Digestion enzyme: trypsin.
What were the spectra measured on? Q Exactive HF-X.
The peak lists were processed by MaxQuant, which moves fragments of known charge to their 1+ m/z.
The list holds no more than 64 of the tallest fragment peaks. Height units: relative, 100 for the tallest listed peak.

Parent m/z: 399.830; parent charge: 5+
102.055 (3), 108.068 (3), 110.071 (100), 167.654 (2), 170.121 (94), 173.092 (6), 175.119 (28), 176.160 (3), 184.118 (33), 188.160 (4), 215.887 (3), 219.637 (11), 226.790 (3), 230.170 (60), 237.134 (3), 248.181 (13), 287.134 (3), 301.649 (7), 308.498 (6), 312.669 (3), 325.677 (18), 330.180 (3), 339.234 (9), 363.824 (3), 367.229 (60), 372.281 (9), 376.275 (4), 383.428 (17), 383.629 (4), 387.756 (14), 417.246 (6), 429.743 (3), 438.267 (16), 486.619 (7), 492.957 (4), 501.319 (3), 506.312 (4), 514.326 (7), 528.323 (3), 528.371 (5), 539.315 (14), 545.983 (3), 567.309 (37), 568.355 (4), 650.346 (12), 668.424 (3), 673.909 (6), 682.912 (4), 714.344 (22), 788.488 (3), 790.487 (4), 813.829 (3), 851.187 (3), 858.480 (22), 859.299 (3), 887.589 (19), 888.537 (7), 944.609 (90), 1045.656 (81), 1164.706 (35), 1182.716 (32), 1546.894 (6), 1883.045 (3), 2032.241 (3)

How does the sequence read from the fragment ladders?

For precursor m/z 399.830 and charge 5+: neutral mass 1994.114 Da.

Beginning at water plus a proton (19.018), read the y ions from the C-terminus:
y1 175.119: +156.101 = R
y3 417.246: +242.127 = a mass that would fit E + L/I
y5 887.589: +470.343 = a mass that would fit K(+229.16) + L/I
y6 944.609: +57.020 = G
y7 1045.656: +101.047 = T
y8 1182.716: +137.060 = H
From the last y ion to the whole peptide (MH+): 812.40 = a gap that this step does not resolve

b-ion ladder, read starting at the N-terminus, from a single proton (1.007):
b1 367.229: +366.222 = H with the terminal +229.16
b2 438.267: +71.038 = A
b3 567.309: +129.042 = E
b4 714.344: +147.035 = M(+15.99)

Joining the ladders at b 714.344 and y 1182.716: 99.07 = V

Result: (tmt)-HAEM(ox)VHTG<gap 470.343><gap 242.127>R, incomplete where a mass is shown.

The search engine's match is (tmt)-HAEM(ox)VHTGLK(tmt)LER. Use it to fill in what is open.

- LK(tmt): calculated 470.342, observed 470.343
- LE: calculated 242.127, observed 242.127
Whole peptide: calculated 1994.114 Da, measured 1994.114.

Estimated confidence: very strong
Labelled peaks: 110.07: imm H | 944.61: y6 | 1045.66: y7 | 367.23: b1 | 230.17: cleaved tag | 567.31: b3 | 1164.71: y8-H2O | 184.12: b1++ | 1182.72: y8 | 175.12: y1 | 714.34: b4 | 887.59: y5 | 438.27: b2 | 387.76: y4++ | 539.32: a3 | 650.35: b4-CH4SO | 219.64: b2++ | 339.23: a1 | 514.33: y7-H2O++ | 417.25: y3 | 528.37: int GLK(tmt) | 237.13: int VH | 102.06: imm E | 287.13: y2-NH3